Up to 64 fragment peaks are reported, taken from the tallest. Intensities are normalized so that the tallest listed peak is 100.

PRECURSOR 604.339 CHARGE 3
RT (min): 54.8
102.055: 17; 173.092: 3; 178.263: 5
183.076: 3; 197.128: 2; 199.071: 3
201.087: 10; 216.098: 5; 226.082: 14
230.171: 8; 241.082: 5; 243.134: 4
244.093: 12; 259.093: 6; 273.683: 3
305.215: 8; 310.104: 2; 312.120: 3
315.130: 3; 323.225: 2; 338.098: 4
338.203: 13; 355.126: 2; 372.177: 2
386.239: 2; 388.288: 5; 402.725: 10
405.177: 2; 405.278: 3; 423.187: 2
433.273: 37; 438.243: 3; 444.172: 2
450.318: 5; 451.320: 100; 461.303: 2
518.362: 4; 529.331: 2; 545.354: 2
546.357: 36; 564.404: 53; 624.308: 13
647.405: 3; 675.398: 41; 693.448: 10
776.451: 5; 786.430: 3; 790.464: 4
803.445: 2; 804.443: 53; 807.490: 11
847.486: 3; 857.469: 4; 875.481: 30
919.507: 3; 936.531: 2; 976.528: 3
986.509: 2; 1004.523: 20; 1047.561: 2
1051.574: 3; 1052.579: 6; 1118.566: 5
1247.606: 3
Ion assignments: 451.320 y1+, 564.404 y2+, 693.448 y3+, 807.490 y4+, 936.531 y5+, 433.273 b1+, 546.357 b2+, 675.398 b3+, 804.443 b4+, 875.481 b5+, 1004.523 b6+, 1118.566 b7+, 1247.606 b8+, 790.464 y4-NH3+, 919.507 y5-NH3+, 529.331 b2-NH3+, 786.430 b4-H2O+, 857.469 b5-H2O+, 986.509 b6-H2O+, 405.278 a1+, 518.362 a2+, 647.405 a3+, 776.451 a4+, 847.486 a5+, 976.528 a6+, 173.092 int. EA-CO, 183.076 int. EA-H2O, 201.087 int. EA, 216.098 int. EN-CO, 226.082 int. EN-H2O, 241.082 int. EE-H2O, 243.134 int. LE, 244.093 int. EN, 259.093 int. EE, 315.130 int. AEN, 372.177 int. LEE, 444.172 int. EAEN, 102.055 imm(E), 305.215 intact tag
Putative IDs:
1. (+304.21)-QLEEAENELK(+304.21): 99%
PTMs: a TMTpro tag on the N-terminus and a TMTpro tag on K10 | Elemental formula: C66[13C]14H133N15[15N]4O27 | Backbone bonds with an ion: 9 of 9 | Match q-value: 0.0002 | From protein: Laminin subunit gamma-1 (Lamc1, P02468) | Species: Mus musculus | Neutral mass: 1809.995 Da | Stretches of unproven order: none

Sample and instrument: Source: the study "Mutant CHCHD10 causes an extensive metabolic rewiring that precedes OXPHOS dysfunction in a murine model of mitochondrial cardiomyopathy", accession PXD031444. Species of origin: Mus musculus. The sample: material: heart. Digestion: trypsin. For these measurements the instrument was Orbitrap Fusion Lumos and fragmentation was done by HCD.